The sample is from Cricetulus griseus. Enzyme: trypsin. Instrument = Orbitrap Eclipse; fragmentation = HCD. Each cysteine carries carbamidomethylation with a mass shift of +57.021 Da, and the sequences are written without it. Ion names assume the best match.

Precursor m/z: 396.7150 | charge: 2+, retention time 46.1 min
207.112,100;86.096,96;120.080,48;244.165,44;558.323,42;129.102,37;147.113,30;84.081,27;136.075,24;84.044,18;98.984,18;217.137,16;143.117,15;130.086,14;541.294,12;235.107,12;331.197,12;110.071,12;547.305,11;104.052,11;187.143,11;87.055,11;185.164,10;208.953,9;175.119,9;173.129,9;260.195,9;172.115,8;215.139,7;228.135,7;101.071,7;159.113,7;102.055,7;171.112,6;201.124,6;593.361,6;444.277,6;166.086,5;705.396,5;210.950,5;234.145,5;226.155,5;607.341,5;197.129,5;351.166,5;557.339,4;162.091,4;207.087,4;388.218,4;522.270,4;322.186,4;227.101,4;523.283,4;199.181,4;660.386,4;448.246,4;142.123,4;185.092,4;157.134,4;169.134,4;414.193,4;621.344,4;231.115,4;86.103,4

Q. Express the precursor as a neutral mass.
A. Take the m/z, subtract 1.00728, multiply what remains by 2, and you get 791.415 Da.

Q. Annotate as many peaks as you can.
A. y1 +K at 147.113, y2 +P at 244.165, y3 +S at 331.197, y4 +L at 444.277, y5 +N at 558.323, y6 +F at 705.396, b2 +SF at 235.107, y1-H2O at 129.102, y1-NH3 at 130.086, y2-H2O at 226.155, y5-NH3 at 541.294, a2 at 207.112, internal LS-CO at 173.129, internal SP at 185.092, internal LS at 201.124, internal NL at 228.135, immonium K-NH3 at 84.081, immonium L/I at 86.096, immonium N at 87.055, immonium F at 120.080

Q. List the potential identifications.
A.
- SFNLSPK (0.99)

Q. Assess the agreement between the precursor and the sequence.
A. The deviation from the calculated m/z of 396.7162 is -2.9 ppm.

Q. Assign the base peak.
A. The signal at m/z 207.112 is annotated a2: the first 2 residues (SF), charge 1+, minus CO.

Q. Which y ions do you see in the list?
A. y1, y2, y3, y4, y5 and y6.

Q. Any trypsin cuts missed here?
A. Count: 0.